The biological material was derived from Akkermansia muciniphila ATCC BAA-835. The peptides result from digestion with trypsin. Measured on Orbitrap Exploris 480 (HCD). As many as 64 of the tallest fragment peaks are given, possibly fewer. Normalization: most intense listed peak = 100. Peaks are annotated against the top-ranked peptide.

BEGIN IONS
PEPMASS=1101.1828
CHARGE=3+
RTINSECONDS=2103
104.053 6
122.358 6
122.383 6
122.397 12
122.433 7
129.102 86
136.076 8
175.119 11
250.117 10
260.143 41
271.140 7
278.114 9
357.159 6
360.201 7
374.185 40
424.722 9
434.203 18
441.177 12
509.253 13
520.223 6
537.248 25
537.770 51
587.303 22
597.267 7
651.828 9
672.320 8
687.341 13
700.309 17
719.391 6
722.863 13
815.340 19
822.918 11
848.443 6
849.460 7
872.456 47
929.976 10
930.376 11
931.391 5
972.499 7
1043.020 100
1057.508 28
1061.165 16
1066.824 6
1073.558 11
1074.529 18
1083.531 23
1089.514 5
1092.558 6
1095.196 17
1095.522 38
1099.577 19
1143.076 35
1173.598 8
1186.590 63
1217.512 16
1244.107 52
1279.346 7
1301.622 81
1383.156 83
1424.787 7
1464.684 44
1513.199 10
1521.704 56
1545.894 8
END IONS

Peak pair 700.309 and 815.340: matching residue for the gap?
Observed 115.031, residue mass 115.027, matched to aspartate (D).

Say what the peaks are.
immonium M = 104.053 | immonium Y = 136.076 | y(1) = 175.119 | int. NY-CO = 250.117 | b(2) = 260.143 | int. NY = 278.114 | b(3)-NH3 = 357.159 | y(6)++ = 360.201 | b(3) = 374.185 | y(7)++ = 424.722 | int. NYY = 441.177 | a(4) = 509.253 | b(4)-NH3 = 520.223 | b(4) = 537.248 | y(9)++ = 537.770 | y(10)++ = 587.303 | y(11)++ = 651.828 | a(5) = 672.320 | y(12)++ = 687.341 | b(5) = 700.309 | y(6) = 719.391 | y(13)++ = 722.863 | b(6) = 815.340 | y(15)++ = 822.918 | y(7) = 848.443 | y(16)++ = 872.456 | y(17)++ = 929.976 | b(7) = 930.376 | y(19)++ = 1043.020 | y(9)-NH3 = 1057.508 | y(9) = 1074.529 | precursor-H2O+++ = 1095.196 | precursor-NH3+++ = 1095.522 | y(21)++ = 1143.076 | y(10) = 1173.598 | y(22)++ = 1186.590 | b(10) = 1217.512 | y(23)++ = 1244.107 | y(24)++ = 1301.622 | y(25)++ = 1383.156 | y(26)++ = 1464.684 | y(27)-NH3++ = 1513.199 | y(27)++ = 1521.704

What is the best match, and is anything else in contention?
MKNYYDDSSLPEDVSLAAEVPEEYGAPRR
Confidence in the match: 99%

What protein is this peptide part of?
Uncharacterized protein (Amuc_2141, B2UPS1), residues 117 to 145.

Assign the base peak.
The ion observed at m/z 1043.020 is y(19)++. It represents the last 19 residues (PEDVSLAAEVPEEYGAPRR), charge 2+.